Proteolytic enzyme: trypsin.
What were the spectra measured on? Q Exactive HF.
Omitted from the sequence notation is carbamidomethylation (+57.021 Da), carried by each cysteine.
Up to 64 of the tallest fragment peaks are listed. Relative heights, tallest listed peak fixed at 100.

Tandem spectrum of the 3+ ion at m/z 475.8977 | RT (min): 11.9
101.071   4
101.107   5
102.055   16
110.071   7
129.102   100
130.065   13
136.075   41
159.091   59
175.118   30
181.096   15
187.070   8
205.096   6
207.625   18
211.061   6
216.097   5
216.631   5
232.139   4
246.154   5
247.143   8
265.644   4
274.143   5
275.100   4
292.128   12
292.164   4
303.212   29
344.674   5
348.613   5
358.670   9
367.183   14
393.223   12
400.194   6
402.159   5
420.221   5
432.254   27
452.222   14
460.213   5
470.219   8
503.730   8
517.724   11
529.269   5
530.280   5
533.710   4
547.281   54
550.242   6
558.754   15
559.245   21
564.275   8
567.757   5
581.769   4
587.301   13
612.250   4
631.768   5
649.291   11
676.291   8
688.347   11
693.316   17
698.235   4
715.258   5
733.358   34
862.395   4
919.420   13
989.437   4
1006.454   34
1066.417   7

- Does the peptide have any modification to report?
  No, none.

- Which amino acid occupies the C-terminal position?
  R = arginine.

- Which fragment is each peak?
  m/z 159.091: Imm-W
m/z 547.281: y4
m/z 136.075: Imm-Y
m/z 733.358: y5
m/z 1006.454: y8
m/z 175.118: y1
m/z 303.212: y2
m/z 432.254: y3
m/z 559.245: y9-NH3++
m/z 207.625: y3-H2O++
m/z 693.316: b6
m/z 102.055: Imm-E
m/z 558.754: y9-H2O++
m/z 367.183: y5++
m/z 919.420: y7
m/z 292.128: internal YQ
m/z 649.291: y10++
m/z 358.670: y5-NH3++
m/z 470.219: parent-NH3+++
m/z 564.275: b5
m/z 676.291: b6-NH3
m/z 503.730: y8++
m/z 187.070: internal GE
m/z 529.269: y4-H2O
m/z 567.757: y9++
m/z 216.631: y3++
m/z 101.107: a1
m/z 420.221: b3
m/z 274.143: y4++
m/z 460.213: y7++
m/z 402.159: internal QSGE
m/z 216.097: internal QS
m/z 101.071: Imm-Q
m/z 292.164: b2
m/z 862.395: y6

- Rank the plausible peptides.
  KYQSGEWDEKR
Chance of being right: 99%